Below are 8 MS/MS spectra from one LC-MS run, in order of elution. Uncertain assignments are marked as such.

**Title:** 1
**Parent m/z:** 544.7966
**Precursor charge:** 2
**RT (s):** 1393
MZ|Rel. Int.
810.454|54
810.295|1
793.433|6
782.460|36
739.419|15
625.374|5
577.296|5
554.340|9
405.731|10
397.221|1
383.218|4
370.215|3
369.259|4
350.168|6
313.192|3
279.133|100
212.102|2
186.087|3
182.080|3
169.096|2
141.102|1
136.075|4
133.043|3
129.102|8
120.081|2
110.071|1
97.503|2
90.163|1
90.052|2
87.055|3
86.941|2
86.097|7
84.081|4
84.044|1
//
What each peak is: y1 = 182.080 | y2 = 279.133 | y3 = 350.168 | b3 = 369.259 | b5 = 554.340 | b6 = 625.374 | b6^2 = 313.192 | b7 = 739.419 | b7^2 = 370.215 | b8 = 810.454 | b8^2 = 405.731 | b8-NH3 = 793.433 | b8-NH3^2 = 397.221 | a8 = 782.460 | int. AP-CO = 141.102 | int. AP = 169.096 | int. GQ = 186.087 | immonium Q-NH3 = 84.044 | immonium L/I = 86.097 | immonium N = 87.055 | immonium Y = 136.075
Peptide candidates:
#1 RLVGQANAPY | 95%
Elemental formula: C48H77N15O14 | Theoretical neutral mass: 1087.5774 Da | Explained intensity: 88% | Residues the ladder does not order: R1-V3, G4-Q5

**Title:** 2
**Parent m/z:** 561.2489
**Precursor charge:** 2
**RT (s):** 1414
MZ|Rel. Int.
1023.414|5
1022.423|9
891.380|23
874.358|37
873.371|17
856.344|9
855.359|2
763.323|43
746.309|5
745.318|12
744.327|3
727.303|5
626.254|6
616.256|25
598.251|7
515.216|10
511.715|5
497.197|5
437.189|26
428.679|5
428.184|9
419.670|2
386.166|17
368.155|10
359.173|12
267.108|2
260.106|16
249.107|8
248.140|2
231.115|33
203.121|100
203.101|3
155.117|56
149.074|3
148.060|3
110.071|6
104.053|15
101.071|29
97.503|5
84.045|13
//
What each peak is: y1 = 148.060 | y2 = 249.107 | y3 = 386.166 | y5 = 616.256 | y6 = 763.323 | y7 = 891.380 | y8 = 1022.423 | y8^2 = 511.715 | b2 = 231.115 | b3 = 359.173 | y3-H2O = 368.155 | y4-H2O = 497.197 | y5-H2O = 598.251 | y6-H2O = 745.318 | y7-H2O = 873.371 | y7-NH3 = 874.358 | y7-H2O^2 = 437.189 | b7-NH3^2 = 428.679 | a2 = 203.121 | int. MQ = 260.106 | int. EH = 267.108 | immonium E-H2O = 84.045 | immonium Q = 101.071 | immonium M = 104.053 | immonium H = 110.071
Peptide candidates:
#1 VMQFTEHTE | 99%
Elemental formula: C48H72N12O17S | Theoretical neutral mass: 1120.4859 Da | Explained intensity: 79% | Residues the ladder does not order: T5-E6

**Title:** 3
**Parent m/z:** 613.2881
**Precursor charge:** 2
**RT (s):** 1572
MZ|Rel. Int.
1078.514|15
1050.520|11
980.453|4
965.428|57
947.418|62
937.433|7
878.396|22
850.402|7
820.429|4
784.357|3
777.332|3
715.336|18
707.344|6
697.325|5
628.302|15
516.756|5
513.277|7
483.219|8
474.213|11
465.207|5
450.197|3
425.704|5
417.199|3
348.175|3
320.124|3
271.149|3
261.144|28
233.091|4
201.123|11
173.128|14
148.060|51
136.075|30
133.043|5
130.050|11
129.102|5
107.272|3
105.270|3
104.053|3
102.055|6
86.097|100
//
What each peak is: y1 = 148.060 | y2 = 261.144 | y3 = 348.175 | b2 = 271.149 | b4 = 513.277 | b5 = 628.302 | b6 = 715.336 | b7 = 878.396 | b8 = 965.428 | b8^2 = 483.219 | b9 = 1078.514 | y1-H2O = 130.050 | b6-H2O = 697.325 | b8-H2O = 947.418 | b8-H2O^2 = 474.213 | a7 = 850.402 | a8 = 937.433 | a9 = 1050.520 | int. SI-CO = 173.128 | int. SI = 201.123 | immonium L/I = 86.097 | immonium E = 102.055 | immonium Y = 136.075
Peptide candidates:
#1 NRIEDSYSIE | 98%
Elemental formula: C51H80N14O21 | Theoretical neutral mass: 1224.5622 Da | Explained intensity: 88% | Residues the ladder does not order: N1-R2, I3-E4

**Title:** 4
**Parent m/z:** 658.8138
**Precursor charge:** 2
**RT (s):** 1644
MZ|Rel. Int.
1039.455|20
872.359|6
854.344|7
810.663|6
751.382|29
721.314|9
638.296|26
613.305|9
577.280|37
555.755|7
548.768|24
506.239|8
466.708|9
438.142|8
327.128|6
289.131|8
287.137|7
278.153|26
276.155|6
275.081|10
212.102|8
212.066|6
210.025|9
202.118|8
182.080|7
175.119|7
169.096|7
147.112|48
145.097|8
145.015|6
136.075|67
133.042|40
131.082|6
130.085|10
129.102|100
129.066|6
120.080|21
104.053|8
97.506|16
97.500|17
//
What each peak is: -
Peptide candidates: unidentified

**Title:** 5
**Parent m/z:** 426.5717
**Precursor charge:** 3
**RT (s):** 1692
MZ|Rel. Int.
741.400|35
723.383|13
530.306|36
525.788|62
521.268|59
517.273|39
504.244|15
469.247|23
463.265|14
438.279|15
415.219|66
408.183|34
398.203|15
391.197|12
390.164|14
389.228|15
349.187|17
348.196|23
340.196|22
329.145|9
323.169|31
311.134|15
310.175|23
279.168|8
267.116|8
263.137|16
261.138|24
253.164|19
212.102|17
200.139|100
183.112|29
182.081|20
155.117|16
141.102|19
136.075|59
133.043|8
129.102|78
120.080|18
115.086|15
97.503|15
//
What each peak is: y1 = 182.081 | y2 = 310.175 | y4 = 521.268 | y4^2 = 261.138 | y6^2 = 391.197 | y7^2 = 469.247 | y8^2 = 525.788 | y4-NH3 = 504.244 | y8-NH3^2 = 517.273 | a2 = 200.139 | int. PN = 212.102 | int. PNK = 340.196 | int. LRPY = 530.306 | immonium Y = 136.075
Peptide candidates:
#1 NLLRPYPNKY | 98%
Elemental formula: C60H92N16O15 | Theoretical neutral mass: 1276.6928 Da | Explained intensity: 48% | Residues the ladder does not order: N1-L2, P5-Y6, P7-N8

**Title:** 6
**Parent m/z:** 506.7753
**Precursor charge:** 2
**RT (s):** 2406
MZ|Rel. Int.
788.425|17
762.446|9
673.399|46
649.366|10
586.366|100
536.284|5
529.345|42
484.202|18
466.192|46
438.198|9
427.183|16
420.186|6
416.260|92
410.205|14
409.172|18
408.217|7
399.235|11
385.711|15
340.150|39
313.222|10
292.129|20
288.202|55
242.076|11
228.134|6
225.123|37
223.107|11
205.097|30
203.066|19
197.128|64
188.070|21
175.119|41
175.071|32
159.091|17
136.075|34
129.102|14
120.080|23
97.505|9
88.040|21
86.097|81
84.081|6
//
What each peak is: y1 = 175.119 | y2 = 288.202 | y3 = 416.260 | y4 = 529.345 | y5 = 586.366 | y6 = 673.399 | y7 = 788.425 | b2 = 225.123 | b3 = 340.150 | b4 = 427.183 | b5 = 484.202 | y3-NH3 = 399.235 | y7-H2O^2 = 385.711 | b4-H2O = 409.172 | b5-H2O = 466.192 | a2 = 197.128 | int. DS-CO = 175.071 | int. DS = 203.066 | immonium L/I = 86.097 | immonium D = 88.040
Peptide candidates:
#1 (pyro)-QLDSGIQLR | 80%
#2 (pyro)-QLDSGLQLR | 15%

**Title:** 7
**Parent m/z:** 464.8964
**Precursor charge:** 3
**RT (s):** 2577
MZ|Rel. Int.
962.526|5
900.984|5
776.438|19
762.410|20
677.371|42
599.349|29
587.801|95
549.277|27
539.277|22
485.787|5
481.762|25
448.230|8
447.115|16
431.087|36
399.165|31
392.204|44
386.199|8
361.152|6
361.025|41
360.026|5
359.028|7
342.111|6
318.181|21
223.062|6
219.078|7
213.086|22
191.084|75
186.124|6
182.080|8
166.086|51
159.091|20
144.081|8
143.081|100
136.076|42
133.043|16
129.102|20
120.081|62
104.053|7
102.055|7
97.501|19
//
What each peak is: y3 = 448.230 | y4 = 549.277 | y5 = 677.371 | y6 = 776.438 | y7 = 962.526 | y7^2 = 481.762 | y8^2 = 539.277 | y9^2 = 587.801 | y9^3 = 392.204 | b2 = 219.078 | a2 = 191.084 | int. PDW = 399.165 | immonium M = 104.053 | immonium W = 159.091
Peptide candidates:
#1 SMPDWVKTWSR | 99%
Elemental formula: C63H93N17O17S | Theoretical neutral mass: 1391.6656 Da | Explained intensity: 43% | Residues the ladder does not order: S1-M2, W9-R11

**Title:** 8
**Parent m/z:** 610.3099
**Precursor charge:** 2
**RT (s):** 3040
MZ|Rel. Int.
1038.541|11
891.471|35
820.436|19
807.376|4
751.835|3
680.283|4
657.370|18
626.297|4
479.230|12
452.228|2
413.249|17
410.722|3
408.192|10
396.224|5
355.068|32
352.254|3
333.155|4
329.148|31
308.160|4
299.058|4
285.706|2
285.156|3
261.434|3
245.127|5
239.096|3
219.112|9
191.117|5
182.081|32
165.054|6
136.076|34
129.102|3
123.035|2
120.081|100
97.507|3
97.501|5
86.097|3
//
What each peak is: y1 = 182.081 | y2 = 329.148 | y6 = 807.376 | b4 = 413.249 | b6 = 657.370 | b7 = 820.436 | b7^2 = 410.722 | b8 = 891.471 | b9 = 1038.541 | b4-NH3 = 396.224 | int. AF-CO = 191.117 | int. AF = 219.112 | int. PF = 245.127 | int. NAV = 285.156 | int. PFY = 408.192 | int. PFYA = 479.230 | int. PFYAF = 626.297 | immonium F = 120.081 | immonium Y = 136.076
Peptide candidates:
#1 KNAVPFYAFY | 90%
Elemental formula: C62H82N12O14 | Theoretical neutral mass: 1218.6073 Da | Explained intensity: 81% | Residues the ladder does not order: K1-V4, P5-F6

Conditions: Bottom-up proteomic characterization of crude venom from the Amazonian scorpion Tityus metuendus, part of a comparison of venoms from three Amazonian scorpion species with Tityus serrulatus as reference. This dataset holds a single run of T. metuendus venom digested with the multi-enzymatic limited digestion (MELD) protocol. Recorded for this sample: organism: Tityus metuendus; material: crude soluble venom; extract: multi-enzymatic limited digestion (trypsin, Glu-C, chymotrypsin); method: nanoLC-MS/MS, Q Exactive Plus, positive mode, DDA Top12. These are HCD spectra.